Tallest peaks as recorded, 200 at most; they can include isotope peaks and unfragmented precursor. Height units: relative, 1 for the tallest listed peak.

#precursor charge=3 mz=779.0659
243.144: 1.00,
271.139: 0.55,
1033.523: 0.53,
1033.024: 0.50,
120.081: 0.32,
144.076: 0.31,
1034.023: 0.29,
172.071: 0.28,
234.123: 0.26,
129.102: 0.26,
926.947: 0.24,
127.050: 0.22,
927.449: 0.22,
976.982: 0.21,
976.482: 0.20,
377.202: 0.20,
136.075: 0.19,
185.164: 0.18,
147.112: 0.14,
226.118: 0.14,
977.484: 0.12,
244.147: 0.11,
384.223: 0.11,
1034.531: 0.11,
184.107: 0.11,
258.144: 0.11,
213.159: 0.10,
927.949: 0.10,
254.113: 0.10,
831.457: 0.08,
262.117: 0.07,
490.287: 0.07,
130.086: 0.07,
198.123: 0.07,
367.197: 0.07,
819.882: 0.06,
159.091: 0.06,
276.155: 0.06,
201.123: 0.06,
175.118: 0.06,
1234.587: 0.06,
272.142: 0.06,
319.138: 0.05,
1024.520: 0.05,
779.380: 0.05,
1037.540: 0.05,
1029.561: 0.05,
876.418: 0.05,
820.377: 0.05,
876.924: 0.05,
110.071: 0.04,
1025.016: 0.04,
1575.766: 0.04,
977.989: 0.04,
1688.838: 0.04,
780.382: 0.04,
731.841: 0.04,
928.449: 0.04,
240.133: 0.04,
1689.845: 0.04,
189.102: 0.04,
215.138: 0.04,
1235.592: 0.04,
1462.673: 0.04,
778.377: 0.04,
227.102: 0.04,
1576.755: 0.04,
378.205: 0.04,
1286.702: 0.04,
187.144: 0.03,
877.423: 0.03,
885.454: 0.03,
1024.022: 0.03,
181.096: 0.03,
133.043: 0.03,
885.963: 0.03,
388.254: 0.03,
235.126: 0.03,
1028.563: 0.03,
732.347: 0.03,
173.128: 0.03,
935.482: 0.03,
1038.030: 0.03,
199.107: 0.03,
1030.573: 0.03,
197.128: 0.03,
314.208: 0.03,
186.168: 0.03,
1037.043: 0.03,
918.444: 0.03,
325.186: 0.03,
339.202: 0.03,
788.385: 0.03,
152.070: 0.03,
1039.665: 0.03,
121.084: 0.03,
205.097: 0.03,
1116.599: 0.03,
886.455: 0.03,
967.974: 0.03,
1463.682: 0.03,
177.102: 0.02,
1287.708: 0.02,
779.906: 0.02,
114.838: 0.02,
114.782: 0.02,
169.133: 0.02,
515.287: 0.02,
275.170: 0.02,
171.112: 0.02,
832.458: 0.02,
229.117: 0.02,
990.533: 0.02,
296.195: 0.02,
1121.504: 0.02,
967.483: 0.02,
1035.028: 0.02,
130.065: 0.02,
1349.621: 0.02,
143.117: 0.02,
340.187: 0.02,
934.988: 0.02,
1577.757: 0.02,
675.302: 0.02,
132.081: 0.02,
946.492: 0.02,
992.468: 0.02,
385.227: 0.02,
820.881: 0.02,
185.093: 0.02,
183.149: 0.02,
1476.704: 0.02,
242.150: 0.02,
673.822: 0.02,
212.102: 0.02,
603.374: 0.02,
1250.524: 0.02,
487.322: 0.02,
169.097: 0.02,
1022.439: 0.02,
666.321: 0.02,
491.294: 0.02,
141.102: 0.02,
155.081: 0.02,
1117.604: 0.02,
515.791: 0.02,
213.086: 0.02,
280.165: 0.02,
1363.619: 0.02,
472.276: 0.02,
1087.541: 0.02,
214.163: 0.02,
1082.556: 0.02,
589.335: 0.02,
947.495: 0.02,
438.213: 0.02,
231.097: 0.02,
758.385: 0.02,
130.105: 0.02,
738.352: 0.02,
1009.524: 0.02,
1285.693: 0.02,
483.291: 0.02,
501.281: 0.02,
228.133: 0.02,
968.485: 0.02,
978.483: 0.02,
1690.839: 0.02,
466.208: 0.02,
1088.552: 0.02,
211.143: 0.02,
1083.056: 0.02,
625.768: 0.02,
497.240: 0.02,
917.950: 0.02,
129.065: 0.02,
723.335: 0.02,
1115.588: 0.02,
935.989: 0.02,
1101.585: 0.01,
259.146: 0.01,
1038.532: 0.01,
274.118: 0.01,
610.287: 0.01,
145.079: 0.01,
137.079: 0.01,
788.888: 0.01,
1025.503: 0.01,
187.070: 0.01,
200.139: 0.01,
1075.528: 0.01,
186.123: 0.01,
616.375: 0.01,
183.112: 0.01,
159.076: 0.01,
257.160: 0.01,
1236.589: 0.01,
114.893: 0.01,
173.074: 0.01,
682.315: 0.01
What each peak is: [(147.11, "y1"), (276.16, "y2"), (377.20, "y3"), (490.29, "y4"), (603.37, "y5"), (831.46, "y7"), (1075.53, "y9"), (738.35, "y12(2+)"), (819.88, "y13(2+)"), (876.42, "y14(2+)"), (926.95, "y15(2+)"), (976.48, "y16(2+)"), (1033.02, "y17(2+)"), (1082.56, "y18(2+)"), (172.07, "b1"), (271.14, "b2"), (384.22, "b3"), (483.29, "b4"), (129.10, "y1-H2O"), (130.09, "y1-NH3"), (258.14, "y2-H2O"), (472.28, "y4-H2O"), (917.95, "y15-H2O(2+)"), (967.48, "y16-H2O(2+)"), (1024.02, "y17-H2O(2+)"), (254.11, "b2-NH3"), (367.20, "b3-NH3"), (144.08, "a1"), (243.14, "a2"), (173.13, "VT-CO internal"), (183.11, "VT-H2O internal"), (185.16, "VL-CO internal"), (187.14, "TL-CO internal"), (197.13, "TL-H2O internal"), (200.14, "NL-CO internal"), (201.12, "VT internal"), (213.09, "TE-H2O internal"), (213.16, "VL internal"), (215.14, "TL internal"), (228.13, "NL internal"), (231.10, "TE internal"), (296.20, "LVT-H2O internal"), (314.21, "LVT internal"), (136.08, "imm. Y"), (130.11, "y1-H2O isotope"), (137.08, "imm. Y isotope"), (145.08, "a1 isotope"), (173.07, "b1 isotope"), (186.17, "VL-CO internal isotope"), (214.16, "VL internal isotope"), (244.15, "a2 isotope"), (259.15, "y2-H2O isotope"), (272.14, "b2 isotope"), (378.21, "y3 isotope"), (385.23, "b3 isotope"), (491.29, "y4 isotope"), (820.38, "y13(2+) isotope"), (820.88, "y13(2+) 2nd isotope"), (832.46, "y7 isotope"), (876.92, "y14(2+) isotope"), (877.42, "y14(2+) 2nd isotope"), (918.44, "y15-H2O(2+) isotope"), (927.45, "y15(2+) isotope"), (927.95, "y15(2+) 2nd isotope"), (928.45, "y15(2+) 3rd isotope"), (976.98, "y16(2+) isotope"), (977.48, "y16(2+) 2nd isotope"), (977.99, "y16(2+) 3rd isotope"), (1024.52, "y17-H2O(2+) isotope"), (1025.02, "y17-H2O(2+) 2nd isotope"), (1033.52, "y17(2+) isotope"), (1034.02, "y17(2+) 2nd isotope"), (1034.53, "y17(2+) 3rd isotope"), (1083.06, "y18(2+) isotope")]
Possible sequences:
- [Carbamidomethyl]-NVLVTLYERDEDNNLLTEK | 75%
Neutral mass: 2334.176 Da

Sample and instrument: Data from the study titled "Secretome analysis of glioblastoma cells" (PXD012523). Source species: Homo sapiens. Experimental condition: strain: LN308 glioblastoma cell line; material: conditioned medium (secretome); medium: serum-free DMEM; extract: ethanol-precipitated proteins, tryptic digest. The digesting enzyme was trypsin. The spectra come from Q Exactive, and fragmentation was by HCD.